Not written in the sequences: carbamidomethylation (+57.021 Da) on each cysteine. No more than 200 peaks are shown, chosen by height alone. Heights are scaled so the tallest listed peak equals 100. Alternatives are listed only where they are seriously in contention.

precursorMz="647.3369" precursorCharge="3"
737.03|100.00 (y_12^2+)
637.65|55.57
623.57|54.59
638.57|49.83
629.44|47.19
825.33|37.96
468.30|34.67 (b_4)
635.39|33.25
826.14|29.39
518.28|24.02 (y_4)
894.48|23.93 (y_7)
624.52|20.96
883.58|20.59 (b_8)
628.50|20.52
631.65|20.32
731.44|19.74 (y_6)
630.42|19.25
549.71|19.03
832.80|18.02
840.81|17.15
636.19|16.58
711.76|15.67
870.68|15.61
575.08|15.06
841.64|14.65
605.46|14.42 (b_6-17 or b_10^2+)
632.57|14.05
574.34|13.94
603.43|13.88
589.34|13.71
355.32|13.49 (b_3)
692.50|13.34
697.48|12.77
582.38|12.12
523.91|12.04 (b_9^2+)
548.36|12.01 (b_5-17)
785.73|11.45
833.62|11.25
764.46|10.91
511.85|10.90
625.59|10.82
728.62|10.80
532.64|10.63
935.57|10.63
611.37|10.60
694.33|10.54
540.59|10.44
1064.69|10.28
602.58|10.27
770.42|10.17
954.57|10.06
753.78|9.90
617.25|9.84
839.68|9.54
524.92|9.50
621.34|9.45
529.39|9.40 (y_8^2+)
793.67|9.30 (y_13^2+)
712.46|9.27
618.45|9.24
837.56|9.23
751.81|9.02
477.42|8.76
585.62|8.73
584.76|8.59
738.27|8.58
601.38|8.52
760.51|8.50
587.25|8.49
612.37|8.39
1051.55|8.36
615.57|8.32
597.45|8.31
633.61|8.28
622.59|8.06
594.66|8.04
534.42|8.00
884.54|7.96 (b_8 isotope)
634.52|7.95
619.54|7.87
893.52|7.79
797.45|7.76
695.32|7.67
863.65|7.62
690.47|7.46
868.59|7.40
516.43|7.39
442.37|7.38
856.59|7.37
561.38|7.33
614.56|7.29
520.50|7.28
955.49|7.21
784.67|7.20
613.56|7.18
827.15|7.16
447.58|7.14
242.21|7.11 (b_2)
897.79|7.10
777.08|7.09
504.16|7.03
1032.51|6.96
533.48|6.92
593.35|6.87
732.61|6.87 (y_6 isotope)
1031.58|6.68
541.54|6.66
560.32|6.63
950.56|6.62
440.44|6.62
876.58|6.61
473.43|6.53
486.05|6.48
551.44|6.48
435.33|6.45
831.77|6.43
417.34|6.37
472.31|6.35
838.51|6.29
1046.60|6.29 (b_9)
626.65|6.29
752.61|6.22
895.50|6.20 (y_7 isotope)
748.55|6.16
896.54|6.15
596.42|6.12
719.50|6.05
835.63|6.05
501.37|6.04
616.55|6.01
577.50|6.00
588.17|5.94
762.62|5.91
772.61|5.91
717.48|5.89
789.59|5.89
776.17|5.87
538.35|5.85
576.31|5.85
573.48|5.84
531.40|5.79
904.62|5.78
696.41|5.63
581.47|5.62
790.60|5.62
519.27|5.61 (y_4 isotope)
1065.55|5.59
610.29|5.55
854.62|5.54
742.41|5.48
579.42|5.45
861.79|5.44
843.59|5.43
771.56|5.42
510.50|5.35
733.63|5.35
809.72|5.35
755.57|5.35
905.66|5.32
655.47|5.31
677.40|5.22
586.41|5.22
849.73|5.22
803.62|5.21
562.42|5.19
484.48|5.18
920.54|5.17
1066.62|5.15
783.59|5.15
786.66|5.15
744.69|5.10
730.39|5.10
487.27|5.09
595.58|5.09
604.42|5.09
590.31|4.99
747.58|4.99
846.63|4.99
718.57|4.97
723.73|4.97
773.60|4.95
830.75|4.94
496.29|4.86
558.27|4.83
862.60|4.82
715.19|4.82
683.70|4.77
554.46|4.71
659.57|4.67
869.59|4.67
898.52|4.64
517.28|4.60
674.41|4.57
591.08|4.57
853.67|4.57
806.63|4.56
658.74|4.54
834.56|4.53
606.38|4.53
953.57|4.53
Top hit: LQIIPGNFYYNVDEVR [confident]
Modifications: none
Chemical formula: C90H134N22O26
Mass error: +2.5 ppm
Matched intensity: 17%
Bond coverage: 7 of 15
Residues whose order the peaks leave open: L1-Q2, P5-F8, N11-V12, D13-R16

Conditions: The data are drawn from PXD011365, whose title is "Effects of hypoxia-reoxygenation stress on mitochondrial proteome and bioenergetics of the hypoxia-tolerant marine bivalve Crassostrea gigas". Biological source: Magallana gigas. Conditions of this sample: material: gill mitochondria; extract: phosphoprotein-enriched mitochondrial proteins. Cleaved with trypsin. Fragmentation type: CID. Fragment tolerance: 0.5 m/z.